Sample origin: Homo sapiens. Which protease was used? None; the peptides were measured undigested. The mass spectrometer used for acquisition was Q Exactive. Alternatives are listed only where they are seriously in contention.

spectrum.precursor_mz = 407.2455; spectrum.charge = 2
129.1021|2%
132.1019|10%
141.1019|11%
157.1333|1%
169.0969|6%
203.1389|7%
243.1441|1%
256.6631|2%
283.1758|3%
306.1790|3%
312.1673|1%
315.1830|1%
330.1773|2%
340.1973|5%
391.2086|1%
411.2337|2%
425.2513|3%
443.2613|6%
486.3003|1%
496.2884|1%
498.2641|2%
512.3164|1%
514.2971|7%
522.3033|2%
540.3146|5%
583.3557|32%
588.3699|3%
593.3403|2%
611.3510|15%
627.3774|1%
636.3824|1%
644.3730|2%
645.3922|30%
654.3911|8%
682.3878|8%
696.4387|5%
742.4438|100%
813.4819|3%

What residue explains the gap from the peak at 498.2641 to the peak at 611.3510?
Peak-to-peak difference 113.0869; matches leucine or isoleucine (L/I), residue mass 113.0841.

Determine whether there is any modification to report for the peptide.
None.

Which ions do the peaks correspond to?
y1 +L at 132.1019 | y2 +A at 203.1389 | y6 at 588.3699 | y7 +G at 645.3922 | y8 +P at 742.4438 | b2 +AP at 169.0969 | b5 +GGK at 411.2337 | b6 +S at 498.2641 | b7 +I at 611.3510 | b7 2+ at 306.1790 | b8 +A at 682.3878 | y7-H2O at 627.3774 | b7-H2O at 593.3403 | a2 at 141.1019 | a7 at 583.3557 | a8 at 654.3911 | prec at 813.4819 | internal GGK at 243.1441 | internal GGKS at 330.1773 | internal PGGK at 340.1973 | internal PGGKSI at 540.3146

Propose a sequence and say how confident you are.
1. APGGKSIAL (very high, 99%)

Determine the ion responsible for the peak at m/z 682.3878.
m/z 682.3878: b8, the first 8 residues (APGGKSIA), charge 1+.

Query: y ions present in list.
y1, y2, y6, y7 and y8.